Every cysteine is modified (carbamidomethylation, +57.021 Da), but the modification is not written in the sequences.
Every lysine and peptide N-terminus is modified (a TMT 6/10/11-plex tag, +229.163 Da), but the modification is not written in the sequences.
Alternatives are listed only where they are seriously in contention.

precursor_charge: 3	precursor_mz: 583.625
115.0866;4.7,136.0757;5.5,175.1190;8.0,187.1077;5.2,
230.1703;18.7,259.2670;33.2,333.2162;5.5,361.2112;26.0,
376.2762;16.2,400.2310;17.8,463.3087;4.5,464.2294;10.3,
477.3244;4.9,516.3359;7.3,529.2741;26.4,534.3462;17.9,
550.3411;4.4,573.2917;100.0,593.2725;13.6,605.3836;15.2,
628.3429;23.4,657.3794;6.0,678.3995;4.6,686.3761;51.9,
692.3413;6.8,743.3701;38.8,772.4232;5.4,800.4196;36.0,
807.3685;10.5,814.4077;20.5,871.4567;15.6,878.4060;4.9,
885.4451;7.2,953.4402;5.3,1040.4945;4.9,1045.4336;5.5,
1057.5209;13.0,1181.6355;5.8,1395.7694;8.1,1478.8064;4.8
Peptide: MPDLNAADVEAAM[+15.9949]R (prob. 90%)
Mods: oxidation on M13
Calculated mass: 1747.8436 Da
Explained intensity: 75%
Organism: Bacillus subtilis
Observed mass: 1747.853 Da
Fragment matches: 175.1190 is y(1); 230.1703 is tag ion; 333.2162 is a(1); 361.2112 is b(1); 400.2310 is y(4)-CH4SO; 464.2294 is y(4); 529.2741 is y(5)-CH4SO; 573.2917 is b(3); 593.2725 is y(5); 628.3429 is y(6)-CH4SO; 686.3761 is b(4); 692.3413 is y(6); 743.3701 is y(7)-CH4SO; 772.4232 is a(5); 800.4196 is b(5); 807.3685 is y(7); 814.4077 is y(8)-CH4SO; 871.4567 is b(6); 878.4060 is y(8); 885.4451 is y(9)-CH4SO; 1040.4945 is b(8)-NH3; 1057.5209 is b(8)

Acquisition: The sample under study is from Bacillus subtilis PY79. Protease used: trypsin. Instrument of acquisition: Orbitrap Fusion.